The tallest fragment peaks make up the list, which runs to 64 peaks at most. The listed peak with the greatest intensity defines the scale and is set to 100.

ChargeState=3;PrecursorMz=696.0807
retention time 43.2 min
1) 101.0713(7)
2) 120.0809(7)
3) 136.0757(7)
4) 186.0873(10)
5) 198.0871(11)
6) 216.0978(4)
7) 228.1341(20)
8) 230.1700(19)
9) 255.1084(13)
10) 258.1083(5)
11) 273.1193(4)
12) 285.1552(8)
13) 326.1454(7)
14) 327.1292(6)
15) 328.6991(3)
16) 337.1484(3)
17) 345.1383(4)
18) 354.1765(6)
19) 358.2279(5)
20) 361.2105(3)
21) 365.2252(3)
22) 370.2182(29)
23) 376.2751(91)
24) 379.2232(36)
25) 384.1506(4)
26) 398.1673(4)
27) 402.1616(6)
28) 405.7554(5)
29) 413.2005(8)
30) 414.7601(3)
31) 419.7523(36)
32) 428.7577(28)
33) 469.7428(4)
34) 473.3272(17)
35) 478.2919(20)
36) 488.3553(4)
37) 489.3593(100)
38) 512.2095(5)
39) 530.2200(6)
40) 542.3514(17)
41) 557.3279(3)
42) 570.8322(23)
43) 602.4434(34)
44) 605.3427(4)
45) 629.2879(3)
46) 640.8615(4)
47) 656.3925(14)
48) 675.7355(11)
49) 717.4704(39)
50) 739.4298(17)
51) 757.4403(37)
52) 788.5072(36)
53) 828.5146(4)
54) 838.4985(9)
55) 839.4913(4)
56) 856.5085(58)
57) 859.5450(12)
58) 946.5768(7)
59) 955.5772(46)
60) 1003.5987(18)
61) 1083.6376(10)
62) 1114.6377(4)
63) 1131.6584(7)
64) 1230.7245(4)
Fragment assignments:
y1 376.2751
y2 489.3593
y3 602.4434
y4 717.4704
y5 788.5072
y6 859.5450
y7 946.5768
y8 1003.5987
y9 1131.6584
y10 1230.7245
b1 358.2279
b3 542.3514
b4 656.3925
b5 757.4403
b6 856.5085
b7 955.5772
b8 1083.6376
y9-NH3 1114.6377
y9-H2O++ 557.3279
b5-H2O 739.4298
b6-H2O 838.4985
a6 828.5146
internal-QG 186.0873
internal-NT-H2O 198.0871
internal-NT 216.0978
internal-IN 228.1341
internal-QGS-H2O 255.1084
internal-AAD 258.1083
internal-QGS 273.1193
internal-VQG 285.1552
internal-SAAD 345.1383
immonium Q 101.0713
intact tag 230.1700
Best match: (tmt)-QAINTVVQGSAADIIK(tmt)
Est. probability: 99%
Formula: C86[13C]8H162N22[15N]2O28; Intensity explained: 69%; Backbone bonds with an ion: 14 of 15; Measured neutral mass: 2085.220 Da

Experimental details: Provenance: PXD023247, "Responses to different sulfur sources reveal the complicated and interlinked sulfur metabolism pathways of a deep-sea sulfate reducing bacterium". The specimen is from Oceanidesulfovibrio marinus. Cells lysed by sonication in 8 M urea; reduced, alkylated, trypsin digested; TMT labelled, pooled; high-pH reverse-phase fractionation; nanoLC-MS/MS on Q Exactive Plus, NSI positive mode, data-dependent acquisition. The sample: run type: fraction series; strain: CS1; material: cells. Peptides were produced with trypsin as the protease. Spectra from Q Exactive Plus, fragmentation method HCD.